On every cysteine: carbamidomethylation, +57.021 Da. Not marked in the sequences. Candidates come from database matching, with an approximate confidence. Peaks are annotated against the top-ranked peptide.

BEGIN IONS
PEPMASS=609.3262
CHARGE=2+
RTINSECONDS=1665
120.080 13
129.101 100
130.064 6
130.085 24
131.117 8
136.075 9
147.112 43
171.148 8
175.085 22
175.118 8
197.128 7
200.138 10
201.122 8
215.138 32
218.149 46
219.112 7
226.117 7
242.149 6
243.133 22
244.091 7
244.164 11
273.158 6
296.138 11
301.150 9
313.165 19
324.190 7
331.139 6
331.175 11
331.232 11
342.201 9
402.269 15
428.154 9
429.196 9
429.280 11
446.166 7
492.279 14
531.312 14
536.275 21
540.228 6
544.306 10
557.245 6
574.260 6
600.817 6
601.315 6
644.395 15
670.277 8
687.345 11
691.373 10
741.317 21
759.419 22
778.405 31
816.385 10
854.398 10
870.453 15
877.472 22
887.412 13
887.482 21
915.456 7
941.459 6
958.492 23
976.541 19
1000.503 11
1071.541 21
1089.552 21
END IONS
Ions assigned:
147.112	y1
218.149	y2
331.232	y3
402.269	y4
531.312	y5
644.395	y6
759.419	y7
887.482	y8
1089.552	y9
331.175	b2
574.260	b4
687.345	b5
816.385	b6
1000.503	b8
1071.541	b9
536.275	b9²⁺
129.101	y1-H2O
130.085	y1-NH3
200.138	y2-H2O
201.122	y2-NH3
870.453	y8-NH3
313.165	b2-H2O
600.817	precursor-NH3²⁺
215.138	int(IE-CO)
243.133	int(IE)
244.091	int(QD)
331.139	int(W[Oxidation]Q)
429.196	int(DIEA)
446.166	int(W[Oxidation]QD)
601.315	precursor-NH3²⁺ M+1
Shortlist:
- KW[Oxidation]QDIEALAK (strong, 90%)
Modified residues: oxidation on W2; Monoisotopic mass: 1216.6452 Da; Mass error: -6.0 ppm; Explained intensity: 60%; Bonds covered: 9 of 9; Source protein: Xaa-Pro aminopeptidase (Fjoh_0276, A5FN99); Species: Flavobacterium johnsoniae; Residues whose order the peaks leave open: none

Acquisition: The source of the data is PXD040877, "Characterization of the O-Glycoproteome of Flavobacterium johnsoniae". Sample species: Flavobacterium johnsoniae UW101. Recorded for this sample: strain: UW101; material: soluble fraction; extract: SDS-PAGE gel bands, trypsin digest. Protein cleavage by trypsin. Instrument: Orbitrap Fusion Lumos.